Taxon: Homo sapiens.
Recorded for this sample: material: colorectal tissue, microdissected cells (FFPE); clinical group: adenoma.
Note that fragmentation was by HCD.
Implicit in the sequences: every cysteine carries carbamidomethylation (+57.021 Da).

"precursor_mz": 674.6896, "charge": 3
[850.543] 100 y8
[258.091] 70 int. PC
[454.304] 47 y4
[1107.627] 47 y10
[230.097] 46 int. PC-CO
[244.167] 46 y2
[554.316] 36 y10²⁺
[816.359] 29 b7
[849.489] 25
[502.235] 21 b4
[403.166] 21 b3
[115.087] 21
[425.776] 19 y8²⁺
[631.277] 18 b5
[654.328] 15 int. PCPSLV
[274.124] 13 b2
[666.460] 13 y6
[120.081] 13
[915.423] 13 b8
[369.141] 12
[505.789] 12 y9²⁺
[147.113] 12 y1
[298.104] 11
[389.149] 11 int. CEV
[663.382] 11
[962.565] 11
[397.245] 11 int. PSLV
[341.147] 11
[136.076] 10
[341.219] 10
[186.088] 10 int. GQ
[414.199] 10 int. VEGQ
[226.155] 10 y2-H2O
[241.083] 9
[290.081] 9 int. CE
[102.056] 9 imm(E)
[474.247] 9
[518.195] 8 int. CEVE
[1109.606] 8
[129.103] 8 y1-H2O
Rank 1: ICEVEGQVPCPSLVPLPK
Estimated confidence: 99%
Other candidates: none close
Modified residues: only the fixed ones
Share of listed intensity explained: 80%
Backbone bonds with an ion: 12 of 17
Protein: Small ribosomal subunit protein mS25 (MRPS25, P82663)
Residues: 140-157
Protein's organism: Homo sapiens
Measured neutral mass: 2021.047 Da